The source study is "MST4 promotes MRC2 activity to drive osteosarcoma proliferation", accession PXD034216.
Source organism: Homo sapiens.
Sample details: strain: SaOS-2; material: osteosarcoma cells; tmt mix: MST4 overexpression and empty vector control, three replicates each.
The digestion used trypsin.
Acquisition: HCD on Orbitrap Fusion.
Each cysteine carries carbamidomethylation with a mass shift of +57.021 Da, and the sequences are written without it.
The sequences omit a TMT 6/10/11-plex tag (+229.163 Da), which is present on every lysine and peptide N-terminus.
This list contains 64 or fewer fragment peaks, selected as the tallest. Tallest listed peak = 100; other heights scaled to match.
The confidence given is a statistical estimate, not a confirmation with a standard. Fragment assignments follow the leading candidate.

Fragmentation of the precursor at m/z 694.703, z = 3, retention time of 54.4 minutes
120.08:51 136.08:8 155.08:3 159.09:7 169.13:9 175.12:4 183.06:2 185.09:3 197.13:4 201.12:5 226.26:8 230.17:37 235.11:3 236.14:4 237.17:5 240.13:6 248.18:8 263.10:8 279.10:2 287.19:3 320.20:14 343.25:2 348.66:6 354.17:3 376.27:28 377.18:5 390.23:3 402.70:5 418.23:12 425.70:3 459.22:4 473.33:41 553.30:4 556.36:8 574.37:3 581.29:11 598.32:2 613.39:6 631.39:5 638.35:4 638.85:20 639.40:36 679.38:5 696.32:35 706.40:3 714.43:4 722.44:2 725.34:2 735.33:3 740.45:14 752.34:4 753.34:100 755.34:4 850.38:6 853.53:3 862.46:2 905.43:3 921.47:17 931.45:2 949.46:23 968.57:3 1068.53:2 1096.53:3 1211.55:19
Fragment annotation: y1 376.27 | y2 473.33 | y2^2+ 237.17 | y3 574.37 | b1 287.19 | b2 418.23 | b3 581.29 | b4 696.32 | b5 753.34 | b6 850.38 | b7 949.46 | y3-H2O 556.36 | b5-H2O 735.33 | b7-H2O 931.45 | a2 390.23 | a3 553.30 | a5 725.34 | a7 921.47 | int GP 155.08 | int PV-CO 169.13 | int PV 197.13 | int YD 279.10 | Y immonium 136.08 | cleaved tag 230.17
Candidates:
1) GMYDGPVYEVPATPK: high, 99%
Modified residues: only the fixed ones; Formula: C90[13C]8H150N18[15N]2O27S; Calculated monoisotopic mass: 2081.0909 Da; Bond coverage: 10 of 14; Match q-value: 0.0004; Precursor neutral mass: 2081.087 Da